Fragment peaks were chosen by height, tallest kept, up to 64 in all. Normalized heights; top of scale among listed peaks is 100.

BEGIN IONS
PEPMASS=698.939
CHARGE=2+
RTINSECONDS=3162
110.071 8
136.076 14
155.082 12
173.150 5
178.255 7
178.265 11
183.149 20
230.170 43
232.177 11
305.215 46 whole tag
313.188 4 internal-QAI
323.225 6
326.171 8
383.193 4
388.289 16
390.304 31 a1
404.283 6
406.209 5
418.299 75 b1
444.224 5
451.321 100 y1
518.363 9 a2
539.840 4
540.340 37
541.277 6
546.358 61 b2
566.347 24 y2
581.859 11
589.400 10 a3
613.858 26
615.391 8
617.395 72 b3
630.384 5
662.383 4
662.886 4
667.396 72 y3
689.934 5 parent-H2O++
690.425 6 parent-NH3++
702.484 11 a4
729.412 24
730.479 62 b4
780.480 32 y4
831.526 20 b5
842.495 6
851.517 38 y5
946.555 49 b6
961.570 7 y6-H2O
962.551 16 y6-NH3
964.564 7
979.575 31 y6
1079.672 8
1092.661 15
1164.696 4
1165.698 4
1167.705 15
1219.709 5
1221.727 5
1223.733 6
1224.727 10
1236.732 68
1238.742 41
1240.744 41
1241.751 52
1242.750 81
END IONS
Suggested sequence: [TMTpro]-LQAITDK[TMTpro] (secure)
Modifications: a TMTpro tag on the N-terminus and a TMTpro tag on K7
Molecular formula: C50[13C]14H111N11[15N]4O18
Monoisotopic mass: 1395.8583 Da
Matched intensity: 53%
Bonds covered: 6 of 6
Order not shown by the fragments: none

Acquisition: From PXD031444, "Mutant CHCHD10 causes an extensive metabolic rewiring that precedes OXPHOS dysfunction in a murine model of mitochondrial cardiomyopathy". Sampled organism(s): Mus musculus. Sample conditions: material: heart. Protease used: trypsin. Which instrument and fragmentation? Orbitrap Fusion Lumos and HCD.